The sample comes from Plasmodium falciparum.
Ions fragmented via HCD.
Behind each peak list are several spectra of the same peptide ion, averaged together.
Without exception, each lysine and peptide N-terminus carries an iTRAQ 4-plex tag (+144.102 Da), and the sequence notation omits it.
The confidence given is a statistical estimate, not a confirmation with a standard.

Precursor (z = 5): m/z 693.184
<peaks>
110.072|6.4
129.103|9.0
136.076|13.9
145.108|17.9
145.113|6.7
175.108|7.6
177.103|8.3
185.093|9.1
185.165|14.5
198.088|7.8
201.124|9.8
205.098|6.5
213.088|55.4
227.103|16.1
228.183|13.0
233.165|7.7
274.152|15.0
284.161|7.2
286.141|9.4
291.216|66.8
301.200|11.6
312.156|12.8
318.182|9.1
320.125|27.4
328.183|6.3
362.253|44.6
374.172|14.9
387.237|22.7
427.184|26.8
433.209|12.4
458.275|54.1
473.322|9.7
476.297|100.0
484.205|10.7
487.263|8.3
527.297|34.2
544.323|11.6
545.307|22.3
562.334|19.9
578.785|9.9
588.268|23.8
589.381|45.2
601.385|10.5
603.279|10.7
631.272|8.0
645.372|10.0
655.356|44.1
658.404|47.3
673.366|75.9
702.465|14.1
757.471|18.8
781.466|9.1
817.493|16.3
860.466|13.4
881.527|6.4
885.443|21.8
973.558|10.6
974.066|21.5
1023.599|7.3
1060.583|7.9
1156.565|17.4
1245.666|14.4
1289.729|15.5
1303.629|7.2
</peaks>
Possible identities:
  ELASQPDVDGFLVGGASLKPEFVDIINAK - 99%
Modified residues: only the fixed ones; Formula: C149[13C]9H253N36[15N]3O47; Theoretical neutral mass: 3460.8819 Da; Intensity explained: 76%; Bond coverage: 19 of 28; Stretches of unproven order: P6-D7, V8-G10, G14-A16, S17-L18, P20-V23
Assigned peaks:
  145.108 tag ion
  177.103 internal GF-CO
  185.093 internal PD-CO
  201.124 internal SL
  205.098 internal GF
  213.088 internal PD
  227.103 internal PE
  274.152 b1
  291.216 y1
  312.156 internal PDV
  318.182 internal GFL
  320.125 internal DGF
  328.183 internal VDI
  362.253 y2
  374.172 internal PEF
  387.237 b2
  427.184 internal PDVD
  433.209 internal DGFL
  458.275 b3
  473.322 internal SLK
  476.297 y3
  484.205 internal PDVDG
  527.297 b4-H2O
  545.307 b4
  588.268 internal PEFVD
  589.381 y4
  631.272 internal PDVDGF
  645.372 y10 2+
  655.356 b5-H2O
  673.366 b5
  702.465 y5
  781.466 y11 2+
  817.493 y6
  881.527 y13 2+
  885.443 b7
  974.066 y16 2+
  1023.599 y17 2+
  1156.565 b10
  1289.729 y10
  1303.629 b11